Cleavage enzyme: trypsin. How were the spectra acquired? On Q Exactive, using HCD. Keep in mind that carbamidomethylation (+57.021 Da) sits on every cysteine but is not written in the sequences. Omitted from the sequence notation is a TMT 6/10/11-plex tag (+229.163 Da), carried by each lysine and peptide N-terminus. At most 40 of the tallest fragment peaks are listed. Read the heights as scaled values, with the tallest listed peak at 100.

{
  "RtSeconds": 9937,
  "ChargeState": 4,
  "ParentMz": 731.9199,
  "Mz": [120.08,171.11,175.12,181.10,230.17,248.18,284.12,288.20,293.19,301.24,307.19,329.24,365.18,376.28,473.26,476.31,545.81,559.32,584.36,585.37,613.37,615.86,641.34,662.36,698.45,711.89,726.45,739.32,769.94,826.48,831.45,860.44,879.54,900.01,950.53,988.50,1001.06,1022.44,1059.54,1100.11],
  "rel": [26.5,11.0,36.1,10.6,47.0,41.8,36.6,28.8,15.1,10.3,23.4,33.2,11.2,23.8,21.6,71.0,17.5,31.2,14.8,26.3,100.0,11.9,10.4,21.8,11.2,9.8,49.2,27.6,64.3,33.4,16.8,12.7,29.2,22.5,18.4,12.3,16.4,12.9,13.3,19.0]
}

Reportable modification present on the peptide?
Negative.

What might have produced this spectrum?
- VFHLPTTTFIGGQESALPLREIIR (99%)

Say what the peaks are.
613.37 (b3), 476.31 (b2), 769.94 (y14^2+), 726.45 (b4), 230.17 (tag ion), 175.12 (y1), 826.48 (y15^2+), 329.24 (b1), 879.54 (y7-NH3), 288.20 (y2), 120.08 (immonium F), 585.37 (a3), 307.19 (b3^2+), 900.01 (y16^2+), 1100.11 (y20^2+), 950.53 (y17^2+), 1001.06 (y18^2+), 584.36 (y10^2+), 698.45 (a4), 171.11 (internal IG), 301.24 (a1)